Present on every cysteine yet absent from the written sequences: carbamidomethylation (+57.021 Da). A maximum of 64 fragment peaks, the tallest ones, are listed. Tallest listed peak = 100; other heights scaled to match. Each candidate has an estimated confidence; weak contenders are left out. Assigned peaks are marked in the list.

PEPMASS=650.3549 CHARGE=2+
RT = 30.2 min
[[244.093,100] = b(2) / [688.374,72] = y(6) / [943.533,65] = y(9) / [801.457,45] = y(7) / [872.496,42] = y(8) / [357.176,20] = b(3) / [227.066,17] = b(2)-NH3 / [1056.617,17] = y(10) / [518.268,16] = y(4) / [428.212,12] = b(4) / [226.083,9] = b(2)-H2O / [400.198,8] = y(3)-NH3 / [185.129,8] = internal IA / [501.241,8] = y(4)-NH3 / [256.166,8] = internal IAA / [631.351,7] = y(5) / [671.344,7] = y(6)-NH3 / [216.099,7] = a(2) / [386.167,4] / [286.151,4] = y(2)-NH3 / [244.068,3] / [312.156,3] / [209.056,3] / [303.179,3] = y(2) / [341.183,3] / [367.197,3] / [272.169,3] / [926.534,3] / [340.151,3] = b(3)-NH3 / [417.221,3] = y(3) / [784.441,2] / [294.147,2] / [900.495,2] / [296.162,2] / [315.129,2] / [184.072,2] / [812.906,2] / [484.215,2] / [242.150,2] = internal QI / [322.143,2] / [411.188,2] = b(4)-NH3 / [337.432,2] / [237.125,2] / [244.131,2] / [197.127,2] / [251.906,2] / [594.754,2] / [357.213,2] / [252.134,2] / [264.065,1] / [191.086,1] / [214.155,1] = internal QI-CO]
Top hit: DQIAAIGITNQR
Probability correct: 99%
Runners-up: -
Elemental formula: C54H94N18O19
Matched intensity: 89%
Observed mass: 1298.695 Da
Termini: one end was not made by the enzyme
Order not shown by the fragments: D1-Q2, Q11-R12

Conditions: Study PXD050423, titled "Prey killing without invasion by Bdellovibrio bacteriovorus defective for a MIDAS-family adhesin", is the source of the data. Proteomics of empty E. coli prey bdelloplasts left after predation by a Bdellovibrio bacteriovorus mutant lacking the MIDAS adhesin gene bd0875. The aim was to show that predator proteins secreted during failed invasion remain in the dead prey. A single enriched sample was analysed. The sample: organism: Escherichia coli prey with Bdellovibrio bacteriovorus predator; strain: B. bacteriovorus HD100 Δbd0875 on E. coli S17-1; material: empty bdelloplasts enriched by Percoll gradient; genotype: predator deletion of bd0875 (MIDAS adhesin). Enzyme: trypsin. The peptide ions were fragmented by HCD; the mass spectrometer was Q Exactive.